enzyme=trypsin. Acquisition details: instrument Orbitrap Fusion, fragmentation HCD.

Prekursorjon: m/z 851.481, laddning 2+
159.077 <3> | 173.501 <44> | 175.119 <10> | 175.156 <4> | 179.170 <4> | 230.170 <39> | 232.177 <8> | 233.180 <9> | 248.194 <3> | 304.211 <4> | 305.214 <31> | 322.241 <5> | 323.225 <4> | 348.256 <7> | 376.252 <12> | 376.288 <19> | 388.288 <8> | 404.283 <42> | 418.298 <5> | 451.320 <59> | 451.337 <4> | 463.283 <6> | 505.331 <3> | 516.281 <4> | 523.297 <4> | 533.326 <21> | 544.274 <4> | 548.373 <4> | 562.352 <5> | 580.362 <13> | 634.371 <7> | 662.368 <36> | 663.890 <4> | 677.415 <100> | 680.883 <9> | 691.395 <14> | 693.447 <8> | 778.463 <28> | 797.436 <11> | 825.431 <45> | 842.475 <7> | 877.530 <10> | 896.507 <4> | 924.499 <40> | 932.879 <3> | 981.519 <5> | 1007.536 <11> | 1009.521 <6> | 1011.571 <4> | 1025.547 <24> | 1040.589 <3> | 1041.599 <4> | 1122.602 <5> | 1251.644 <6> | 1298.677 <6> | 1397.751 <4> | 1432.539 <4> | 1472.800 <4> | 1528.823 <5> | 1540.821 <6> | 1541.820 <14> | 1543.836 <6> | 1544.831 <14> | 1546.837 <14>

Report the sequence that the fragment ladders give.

Precursor: m/z 851.481; charge: 2+; neutral mass: 1700.947 Da.

For the y series, read from the C-terminus and start from water plus a proton (19.018):
y1 451.320: +432.302 = K(+304.21)
y2 580.362: +129.042 = E
y3 677.415: +97.053 = P
y4 778.463: +101.048 = T
y5 877.530: +99.067 = V
y6 1040.589: +163.059 = Y
y8 1298.677: +258.088 = tentatively E + E
From: last y ion; to: whole peptide (MH+); difference: 403.28 = V with the terminal +304.21

b ladder, read from the N-terminal end, beginning with a proton (1.007):
b1 404.283: +403.276 = V with the terminal +304.21
b2 533.326: +129.043 = E
b3 662.368: +129.042 = E
b4 825.431: +163.063 = Y
b5 924.499: +99.068 = V
b6 1025.547: +101.048 = T
b7 1122.602: +97.055 = P
b8 1251.644: +129.042 = E
From the end of the b ladder to the whole peptide (MH+, less water): 432.30 = K(+304.21)

(+304.21)-VEEYVTPEK(+304.21), calculated mass 1700.948 Da, is the peptide that was matched.

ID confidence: almost certain, 99%
Explained peaks:
305.214 cleaved tag
376.288 a1
404.283 b1
451.320 y1
505.331 a2
533.326 b2
562.352 y2-H2O
580.362 y2
634.371 a3
662.368 b3
677.415 y3
778.463 y4
797.436 a4
825.431 b4
842.475 precursor-H2O^2
877.530 y5
896.507 a5
924.499 b5
1007.536 b6-H2O
1025.547 b6
1040.589 y6
1041.599 y6 iso1
1122.602 b7
1251.644 b8
1298.677 y8